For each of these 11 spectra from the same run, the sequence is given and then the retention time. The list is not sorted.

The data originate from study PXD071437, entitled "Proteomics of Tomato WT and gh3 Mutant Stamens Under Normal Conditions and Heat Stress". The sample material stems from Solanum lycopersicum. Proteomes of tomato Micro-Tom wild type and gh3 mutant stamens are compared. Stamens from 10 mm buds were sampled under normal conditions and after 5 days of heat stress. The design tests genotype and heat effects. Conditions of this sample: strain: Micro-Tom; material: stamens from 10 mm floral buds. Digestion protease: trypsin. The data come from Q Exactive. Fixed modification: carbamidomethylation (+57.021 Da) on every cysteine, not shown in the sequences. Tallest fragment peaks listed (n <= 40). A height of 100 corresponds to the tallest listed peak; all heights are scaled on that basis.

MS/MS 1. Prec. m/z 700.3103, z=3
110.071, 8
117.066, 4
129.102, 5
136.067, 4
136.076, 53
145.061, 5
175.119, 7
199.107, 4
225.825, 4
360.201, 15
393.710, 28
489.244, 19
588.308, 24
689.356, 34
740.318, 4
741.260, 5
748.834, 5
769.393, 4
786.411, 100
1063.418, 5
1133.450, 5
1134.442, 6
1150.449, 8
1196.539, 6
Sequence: GSEESIHYCSYPTVEGQR
Match confidence: confident, 99%
Labelled peaks: {"imm H": 110.071, "a2": 117.066, "imm Y": 136.076, "b2": 145.061, "y1": 175.119, "PT internal": 199.107, "y3": 360.201, "y7²⁺": 393.710, "y4": 489.244, "y5": 588.308, "y6": 689.356, "b7": 740.318, "y12²⁺": 748.834, "y7": 786.411, "b9": 1063.418, "b10": 1150.449, "y10": 1196.539}
Recorded at 46.5 min

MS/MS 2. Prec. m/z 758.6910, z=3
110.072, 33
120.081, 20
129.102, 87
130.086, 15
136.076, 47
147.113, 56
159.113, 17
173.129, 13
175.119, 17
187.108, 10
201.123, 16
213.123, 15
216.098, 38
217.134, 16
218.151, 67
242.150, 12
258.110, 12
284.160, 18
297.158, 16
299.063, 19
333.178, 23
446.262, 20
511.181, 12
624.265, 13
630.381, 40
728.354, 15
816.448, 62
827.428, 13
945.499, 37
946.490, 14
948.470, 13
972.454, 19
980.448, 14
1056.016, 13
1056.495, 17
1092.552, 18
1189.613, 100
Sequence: VSQM[Oxidation]IEDHEPFEGEALLDAK
Match confidence: confident, 99%
Labelled peaks: {"imm H": 110.072, "imm F": 120.081, "y1-H2O": 129.102, "y1-NH3": 130.086, "y1": 147.113, "a2": 159.113, "b2": 187.108, "y2-NH3": 201.123, "SQ internal": 216.098, "y2": 218.151, "GEA internal": 258.110, "b3-H2O": 297.158, "y3": 333.178, "y4": 446.262, "EDHE internal": 511.181, "y6": 630.381, "y13²⁺": 728.354, "y8": 816.448, "y9": 945.499, "y17²⁺": 980.448, "y10": 1092.552, "y11": 1189.613}
Recorded at 67.5 min

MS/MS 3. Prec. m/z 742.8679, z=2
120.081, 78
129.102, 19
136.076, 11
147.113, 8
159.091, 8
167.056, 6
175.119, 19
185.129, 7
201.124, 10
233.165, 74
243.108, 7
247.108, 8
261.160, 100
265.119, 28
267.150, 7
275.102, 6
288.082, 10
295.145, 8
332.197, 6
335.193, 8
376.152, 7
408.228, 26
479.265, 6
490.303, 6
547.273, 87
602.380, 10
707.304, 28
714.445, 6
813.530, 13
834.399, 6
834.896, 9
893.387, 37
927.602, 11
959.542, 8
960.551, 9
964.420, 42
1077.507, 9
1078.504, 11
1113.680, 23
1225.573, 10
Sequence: IFFIAWCPDTSK
Match confidence: confident, 99%
Labelled peaks: {"imm F": 120.081, "y1-H2O": 129.102, "y1": 147.113, "imm W": 159.091, "IA internal": 185.129, "a2": 233.165, "b2": 261.160, "FF-CO internal": 267.150, "FF internal": 295.145, "FIA internal": 332.197, "y3": 335.193, "b3": 408.228, "FFIA internal": 479.265, "y5": 547.273, "y6": 707.304, "y7": 893.387, "y8": 964.420, "y9": 1077.507, "y9 iso1": 1078.504}
Recorded at 92.7 min

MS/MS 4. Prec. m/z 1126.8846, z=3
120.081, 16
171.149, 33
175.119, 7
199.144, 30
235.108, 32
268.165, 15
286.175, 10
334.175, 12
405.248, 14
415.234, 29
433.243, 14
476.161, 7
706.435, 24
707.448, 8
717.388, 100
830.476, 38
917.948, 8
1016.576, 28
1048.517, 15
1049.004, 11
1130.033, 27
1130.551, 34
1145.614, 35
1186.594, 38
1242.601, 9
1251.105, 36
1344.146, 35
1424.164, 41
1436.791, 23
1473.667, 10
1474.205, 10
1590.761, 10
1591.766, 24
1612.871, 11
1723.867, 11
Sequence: VVSFVCWELYDEQSAEYKESVLPSSVTAR
Match confidence: probable, 90%
Labelled peaks: {"imm F": 120.081, "a2": 171.149, "y1": 175.119, "b2": 199.144, "SF internal": 235.108, "b3-H2O": 268.165, "b3": 286.175, "VSF internal": 334.175, "a4": 405.248, "b4-H2O": 415.234, "b4": 433.243, "CWE internal": 476.161, "y7": 717.388, "y8": 830.476, "y17-NH3²⁺": 917.948, "y10": 1016.576, "y19²⁺": 1048.517, "y20²⁺": 1130.033, "y11": 1145.614, "y21²⁺": 1186.594, "y22-NH3²⁺": 1242.601, "y22²⁺": 1251.105, "y23²⁺": 1344.146, "y24²⁺": 1424.164, "y13": 1436.791, "y25²⁺": 1473.667, "y27²⁺": 1590.761, "y16": 1723.867}
Recorded at 91.1 min

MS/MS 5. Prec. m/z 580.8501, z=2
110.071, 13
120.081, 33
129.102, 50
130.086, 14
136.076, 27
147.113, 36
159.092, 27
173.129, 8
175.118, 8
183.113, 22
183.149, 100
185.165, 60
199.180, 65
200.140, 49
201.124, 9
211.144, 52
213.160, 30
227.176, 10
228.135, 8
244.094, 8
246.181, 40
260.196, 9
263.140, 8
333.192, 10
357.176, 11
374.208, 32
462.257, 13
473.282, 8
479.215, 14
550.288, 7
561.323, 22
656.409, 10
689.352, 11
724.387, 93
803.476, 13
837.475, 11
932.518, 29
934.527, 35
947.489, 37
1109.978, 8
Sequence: LIPIYVTDVK
Match confidence: confident, 99%
Labelled peaks: {"y1-H2O": 129.102, "y1-NH3": 130.086, "imm Y": 136.076, "y1": 147.113, "a2": 199.180, "b2": 227.176, "y2": 246.181, "PIY internal": 374.208, "y4": 462.257, "YVTD internal": 479.215, "y5": 561.323, "PIYVTD internal": 689.352, "y6": 724.387, "y7": 837.475, "y8": 934.527}
Recorded at 72.9 min

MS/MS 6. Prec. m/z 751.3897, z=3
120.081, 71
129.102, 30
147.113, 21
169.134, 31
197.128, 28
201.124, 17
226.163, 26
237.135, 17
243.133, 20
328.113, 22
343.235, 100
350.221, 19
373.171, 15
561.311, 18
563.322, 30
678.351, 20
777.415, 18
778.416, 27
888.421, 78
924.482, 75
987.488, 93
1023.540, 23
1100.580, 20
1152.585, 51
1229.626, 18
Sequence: VHLPNPDDVIEVFVDGYPVK
Match confidence: confident, 99%
Labelled peaks: {"imm F": 120.081, "y1-H2O": 129.102, "y1": 147.113, "PV-CO internal": 169.134, "PV internal": 197.128, "b2": 237.135, "IE internal": 243.133, "PDD internal": 328.113, "y3": 343.235, "b3": 350.221, "b5": 561.311, "y5": 563.322, "y6": 678.351, "y7": 777.415, "b8": 888.421, "y8": 924.482, "b9": 987.488, "y9": 1023.540, "b10": 1100.580, "y10": 1152.585, "b11": 1229.626}
Recorded at 106.5 min

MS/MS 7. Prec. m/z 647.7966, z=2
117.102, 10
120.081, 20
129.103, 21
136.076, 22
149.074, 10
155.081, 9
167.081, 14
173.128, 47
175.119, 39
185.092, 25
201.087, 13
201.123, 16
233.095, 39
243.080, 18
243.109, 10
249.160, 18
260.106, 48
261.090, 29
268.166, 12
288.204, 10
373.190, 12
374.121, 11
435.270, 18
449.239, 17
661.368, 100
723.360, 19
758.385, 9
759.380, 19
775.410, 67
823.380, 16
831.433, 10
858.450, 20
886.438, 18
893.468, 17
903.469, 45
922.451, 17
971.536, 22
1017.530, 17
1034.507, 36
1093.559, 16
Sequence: EMMQNPEFIR
Match confidence: confident, 99%
Labelled peaks: {"imm F": 120.081, "y1": 175.119, "a2": 233.095, "b2-H2O": 243.080, "QN internal": 243.109, "MQ internal": 260.106, "b2": 261.090, "y2": 288.204, "b3-H2O": 374.121, "y3": 435.270, "y5": 661.368, "y6-NH3": 758.385, "y6": 775.410, "y7-NH3": 886.438, "y7": 903.469, "y8": 1034.507}
Recorded at 58.6 min

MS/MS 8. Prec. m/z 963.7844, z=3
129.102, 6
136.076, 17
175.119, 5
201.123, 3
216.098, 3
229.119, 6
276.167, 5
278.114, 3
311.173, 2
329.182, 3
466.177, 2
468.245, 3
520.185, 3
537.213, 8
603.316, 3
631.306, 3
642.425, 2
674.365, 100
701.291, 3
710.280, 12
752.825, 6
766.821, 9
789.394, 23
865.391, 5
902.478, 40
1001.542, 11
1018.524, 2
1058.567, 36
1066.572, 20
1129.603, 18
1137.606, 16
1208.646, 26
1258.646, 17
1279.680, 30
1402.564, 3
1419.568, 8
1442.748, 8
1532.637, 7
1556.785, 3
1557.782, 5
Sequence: MGYNAMTDKYEDLVEAGVIDPAMVTR
Match confidence: confident, 99%
Labelled peaks: {"imm Y": 136.076, "y1": 175.119, "VT internal": 201.123, "DL internal": 229.119, "y2": 276.167, "YN internal": 278.114, "b4": 466.177, "b5-NH3": 520.185, "b5": 537.213, "y6": 674.365, "b12²⁺": 710.280, "b13²⁺": 766.821, "y7": 789.394, "y8": 902.478, "y9": 1001.542, "y10": 1058.567, "y11": 1129.603, "y12": 1258.646, "b12": 1419.568, "b13": 1532.637}
Probable second peptide in the scan: VGLTNYAAAYCTGLLLAR/2 at m/z 964.01, with y9 1066.572, y10 1137.606, y11 1208.646, y12 1279.680, y13 1442.748, y14 1556.785
Recorded at 89.9 min

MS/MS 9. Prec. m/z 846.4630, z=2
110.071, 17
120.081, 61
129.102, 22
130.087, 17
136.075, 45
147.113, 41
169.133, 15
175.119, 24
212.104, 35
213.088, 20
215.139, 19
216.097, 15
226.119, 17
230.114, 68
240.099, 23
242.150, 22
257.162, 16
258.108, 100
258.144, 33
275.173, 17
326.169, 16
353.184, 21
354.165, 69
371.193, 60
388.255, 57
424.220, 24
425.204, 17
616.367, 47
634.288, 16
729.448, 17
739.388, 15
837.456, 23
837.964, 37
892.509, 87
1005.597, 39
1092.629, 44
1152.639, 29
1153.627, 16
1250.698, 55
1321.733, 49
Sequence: QELAGTSIYLDILQK
Match confidence: confident, 99%
Labelled peaks: {"y1-H2O": 129.102, "y1-NH3": 130.087, "imm Y": 136.075, "y1": 147.113, "a2": 230.114, "b2-H2O": 240.099, "LQ internal": 242.150, "y2-H2O": 257.162, "b2": 258.108, "y2-NH3": 258.144, "y2": 275.173, "b3-H2O": 353.184, "b3-NH3": 354.165, "b3": 371.193, "y3": 388.255, "b4-H2O": 424.220, "b4-NH3": 425.204, "y5": 616.367, "y6": 729.448, "p-H2O²⁺": 837.456, "p-H2O²⁺ iso1": 837.964, "y7": 892.509, "y8": 1005.597, "y9": 1092.629, "y11": 1250.698, "y12": 1321.733}
Recorded at 89.2 min

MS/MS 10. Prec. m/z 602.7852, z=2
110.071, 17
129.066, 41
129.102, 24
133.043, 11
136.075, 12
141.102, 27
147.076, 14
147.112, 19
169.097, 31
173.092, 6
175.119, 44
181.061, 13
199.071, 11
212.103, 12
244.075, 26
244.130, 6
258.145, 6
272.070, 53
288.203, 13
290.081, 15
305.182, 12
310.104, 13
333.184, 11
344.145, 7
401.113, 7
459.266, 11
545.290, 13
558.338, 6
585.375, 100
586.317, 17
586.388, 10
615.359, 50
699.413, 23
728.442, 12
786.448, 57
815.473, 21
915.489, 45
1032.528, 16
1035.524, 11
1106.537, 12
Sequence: ECESNPSILR
Match confidence: confident, 99%
Labelled peaks: {"imm C(cam)": 133.043, "y1": 175.119, "NP internal": 212.103, "b2-H2O": 272.070, "y2": 288.203, "b2": 290.081, "b3-H2O": 401.113, "y5": 585.375, "y6": 699.413, "y7": 786.448, "y8": 915.489}
Probable second peptide in the scan: ATGCSIGVAVNR/2 at m/z 602.81, with b2 173.092, y4 459.266, y5 558.338, y6 615.359, y7 728.442, y8 815.473, y10 1032.528
Recorded at 39.9 min

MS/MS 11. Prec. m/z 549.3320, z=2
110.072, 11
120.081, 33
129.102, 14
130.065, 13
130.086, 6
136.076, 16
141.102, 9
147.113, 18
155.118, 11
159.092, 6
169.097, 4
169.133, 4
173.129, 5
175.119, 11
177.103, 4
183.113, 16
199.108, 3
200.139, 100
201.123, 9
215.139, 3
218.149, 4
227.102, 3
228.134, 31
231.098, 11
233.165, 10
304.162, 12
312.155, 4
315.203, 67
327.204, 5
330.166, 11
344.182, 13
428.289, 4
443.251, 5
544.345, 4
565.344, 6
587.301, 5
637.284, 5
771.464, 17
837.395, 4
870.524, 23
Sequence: NIVTEILPAK
Match confidence: confident, 99%
Labelled peaks: {"y1-H2O": 129.102, "y1-NH3": 130.086, "PA-CO internal": 141.102, "y1": 147.113, "PA internal": 169.097, "a2": 200.139, "y2-NH3": 201.123, "y2": 218.149, "b2": 228.134, "TE internal": 231.098, "VTE-H2O internal": 312.155, "y3": 315.203, "b3": 327.204, "VTE internal": 330.166, "TEI internal": 344.182, "y4": 428.289, "IVTE internal": 443.251, "y7": 771.464, "y8": 870.524}
Recorded at 72.5 min